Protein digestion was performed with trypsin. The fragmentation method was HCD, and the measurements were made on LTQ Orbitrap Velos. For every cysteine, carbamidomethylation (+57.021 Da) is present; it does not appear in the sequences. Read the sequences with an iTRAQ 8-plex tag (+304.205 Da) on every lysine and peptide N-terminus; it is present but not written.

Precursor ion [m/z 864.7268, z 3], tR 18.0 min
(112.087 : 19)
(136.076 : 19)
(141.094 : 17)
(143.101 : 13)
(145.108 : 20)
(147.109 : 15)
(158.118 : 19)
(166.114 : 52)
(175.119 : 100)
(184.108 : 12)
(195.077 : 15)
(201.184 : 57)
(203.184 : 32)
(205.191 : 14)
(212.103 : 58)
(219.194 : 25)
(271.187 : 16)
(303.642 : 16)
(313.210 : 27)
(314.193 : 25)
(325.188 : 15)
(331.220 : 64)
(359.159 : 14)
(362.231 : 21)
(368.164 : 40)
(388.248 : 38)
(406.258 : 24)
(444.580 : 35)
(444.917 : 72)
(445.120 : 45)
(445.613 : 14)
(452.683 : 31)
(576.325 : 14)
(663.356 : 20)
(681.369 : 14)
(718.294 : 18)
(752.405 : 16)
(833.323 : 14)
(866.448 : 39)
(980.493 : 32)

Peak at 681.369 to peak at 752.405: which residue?
The gap is 71.036, which matches alanine (A), residue mass 71.037.

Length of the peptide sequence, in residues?
Peptide length = 19 residues.

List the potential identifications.
TTSSANNPNLM[+15.9949]YQDECDRR, probability 0.99

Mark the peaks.
y1 (175.12); y2 (331.22); y2++ (166.11); y4++ (303.64); y5++ (368.16); b1 (406.26); b4 (681.37); b5 (752.41); b6 (866.45); b7 (980.49); y2-H2O (313.21); y2-NH3 (314.19); y5-NH3 (718.29); y5-H2O++ (359.16); y6-NH3 (833.32); b3-H2O (576.33); b4-H2O (663.36); int(NP-CO) (184.11); int(NP) (212.10); int(PNL) (325.19); imm. R-NH3 (112.09); imm. Y (136.08)